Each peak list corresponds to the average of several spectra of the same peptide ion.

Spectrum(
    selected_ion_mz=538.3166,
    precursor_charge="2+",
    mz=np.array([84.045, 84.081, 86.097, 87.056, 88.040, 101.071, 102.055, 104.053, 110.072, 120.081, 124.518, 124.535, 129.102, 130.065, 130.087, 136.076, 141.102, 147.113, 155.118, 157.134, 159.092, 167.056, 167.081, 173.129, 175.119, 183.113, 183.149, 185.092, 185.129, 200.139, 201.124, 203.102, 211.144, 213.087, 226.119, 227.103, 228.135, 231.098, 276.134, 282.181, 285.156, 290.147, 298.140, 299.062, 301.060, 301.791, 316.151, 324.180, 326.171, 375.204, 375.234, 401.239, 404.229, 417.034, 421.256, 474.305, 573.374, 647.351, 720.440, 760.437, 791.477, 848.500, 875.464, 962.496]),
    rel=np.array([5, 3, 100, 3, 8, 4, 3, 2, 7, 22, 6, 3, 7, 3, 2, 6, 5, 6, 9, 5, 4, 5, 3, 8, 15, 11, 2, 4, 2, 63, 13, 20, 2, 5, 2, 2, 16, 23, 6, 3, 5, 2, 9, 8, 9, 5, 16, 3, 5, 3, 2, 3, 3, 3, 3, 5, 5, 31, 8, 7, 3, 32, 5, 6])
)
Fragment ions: 175.119 -> y1, 375.234 -> y3, 474.305 -> y4, 573.374 -> y5, 720.440 -> y6, 791.477 -> y7, 848.500 -> y8, 228.135 -> b2, 285.156 -> b3, 87.056 -> a1, 200.139 -> a2, 173.129 -> int. VT-28, 183.113 -> int. VT-18, 201.124 -> int. VT, 276.134 -> int. GAF, 375.204 -> int. GAFV, 86.097 -> imm(L/I), 120.081 -> imm(F)
Sequence: NIGAFVVVTR
Conf.: 99%
Other possibilities: nothing close
Monoisotopic mass: 1074.6186 Da
Bonds covered: 7 of 9
Organism: Escherichia coli
Order taken from the database: N1-I2, V8-T9

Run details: Origin (species): Escherichia coli. The experiment used HCD for fragmentation.